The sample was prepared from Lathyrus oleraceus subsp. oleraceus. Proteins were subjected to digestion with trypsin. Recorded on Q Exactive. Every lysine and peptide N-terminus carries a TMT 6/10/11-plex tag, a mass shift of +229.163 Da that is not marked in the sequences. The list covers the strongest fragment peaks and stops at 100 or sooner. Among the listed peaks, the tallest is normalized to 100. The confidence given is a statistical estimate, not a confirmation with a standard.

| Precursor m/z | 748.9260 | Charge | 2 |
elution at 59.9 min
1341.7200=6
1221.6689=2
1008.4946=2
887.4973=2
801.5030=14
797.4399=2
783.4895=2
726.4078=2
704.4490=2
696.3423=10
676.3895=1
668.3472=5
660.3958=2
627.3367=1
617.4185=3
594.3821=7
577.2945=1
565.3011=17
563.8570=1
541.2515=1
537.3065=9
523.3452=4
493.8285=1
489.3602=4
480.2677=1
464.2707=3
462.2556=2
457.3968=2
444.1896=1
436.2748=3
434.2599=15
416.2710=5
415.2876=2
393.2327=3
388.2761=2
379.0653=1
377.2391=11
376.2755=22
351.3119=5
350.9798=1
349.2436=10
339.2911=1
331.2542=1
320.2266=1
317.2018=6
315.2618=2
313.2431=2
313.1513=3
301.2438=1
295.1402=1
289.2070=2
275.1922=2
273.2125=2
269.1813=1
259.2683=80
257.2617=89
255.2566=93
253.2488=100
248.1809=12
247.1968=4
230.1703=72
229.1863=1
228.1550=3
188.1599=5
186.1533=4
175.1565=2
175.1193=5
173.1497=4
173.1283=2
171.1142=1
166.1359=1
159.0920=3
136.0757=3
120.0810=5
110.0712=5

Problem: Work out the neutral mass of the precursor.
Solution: By the relation M = (m/z − 1.00728) × 2, M is 1495.837 Da.

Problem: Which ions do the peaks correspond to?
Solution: 376.28 -> y1, 489.36 -> y2, 617.42 -> y3, 704.45 -> y4, 801.50 -> y5, 377.24 -> b1, 434.26 -> b2, 565.30 -> b3, 696.34 -> b4, 783.49 -> y5-H2O, 349.24 -> a1, 537.31 -> a3, 668.35 -> a4, 120.08 -> imm(F), 230.17 -> intact tag

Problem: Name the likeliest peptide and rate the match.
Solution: FGMMPSQLK
Conf.: confident

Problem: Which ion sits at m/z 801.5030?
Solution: That peak, m/z 801.5030, is y5: the last 5 residues (PSQLK), charge 1+.

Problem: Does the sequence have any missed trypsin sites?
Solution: Count: 0.